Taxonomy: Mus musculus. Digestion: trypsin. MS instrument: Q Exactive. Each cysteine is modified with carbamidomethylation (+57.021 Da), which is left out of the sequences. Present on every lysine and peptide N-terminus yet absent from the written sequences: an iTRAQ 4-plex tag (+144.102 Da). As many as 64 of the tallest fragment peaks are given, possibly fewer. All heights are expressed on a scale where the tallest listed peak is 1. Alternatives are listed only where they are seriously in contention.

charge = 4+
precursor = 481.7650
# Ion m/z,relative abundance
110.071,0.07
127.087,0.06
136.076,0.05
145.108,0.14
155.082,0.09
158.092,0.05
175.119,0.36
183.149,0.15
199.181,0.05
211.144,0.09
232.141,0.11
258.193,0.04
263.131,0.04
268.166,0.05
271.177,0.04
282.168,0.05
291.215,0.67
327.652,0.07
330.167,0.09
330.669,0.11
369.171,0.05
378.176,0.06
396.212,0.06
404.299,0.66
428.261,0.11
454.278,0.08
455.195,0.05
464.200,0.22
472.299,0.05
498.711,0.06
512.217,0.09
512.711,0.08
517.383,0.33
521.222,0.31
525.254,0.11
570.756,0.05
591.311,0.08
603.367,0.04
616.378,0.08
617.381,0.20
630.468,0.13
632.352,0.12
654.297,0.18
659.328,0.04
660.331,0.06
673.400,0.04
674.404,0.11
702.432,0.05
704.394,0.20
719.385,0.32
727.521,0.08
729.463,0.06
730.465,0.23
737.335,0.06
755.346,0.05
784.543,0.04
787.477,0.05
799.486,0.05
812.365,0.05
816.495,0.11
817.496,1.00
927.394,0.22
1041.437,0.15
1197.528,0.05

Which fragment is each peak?
y1 +K at 291.215 | y2 +I at 404.299 | y3 +I at 517.383 | y4 +L at 630.468 | y5 +P at 727.521 | y6 +G at 784.543 | b1 +H at 282.168 | b2 +N at 396.212 | b3 +E at 525.254 | b3 2+ at 263.131 | b4 +E at 654.297 | b4 2+ at 327.652 | b5 +T at 755.346 | b5 2+ at 378.176 | b6 +G at 812.365 | b7 +D at 927.394 | b7 2+ at 464.200 | b8 +N at 1041.437 | b8 2+ at 521.222 | b9 2+ +V at 570.756 | b10 +G at 1197.528 | b5-H2O at 737.335 | b5-H2O 2+ at 369.171 | b7-H2O 2+ at 455.195 | b8-H2O 2+ at 512.217 | b8-NH3 2+ at 512.711 | GP-CO internal at 127.087 | GP internal at 155.082 | PL-CO internal at 183.149 | PL internal at 211.144 | GPL internal at 268.166 | Imm-H at 110.071 | tag ion at 145.108

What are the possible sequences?
HNEETGDNVGPLIIK (0.99)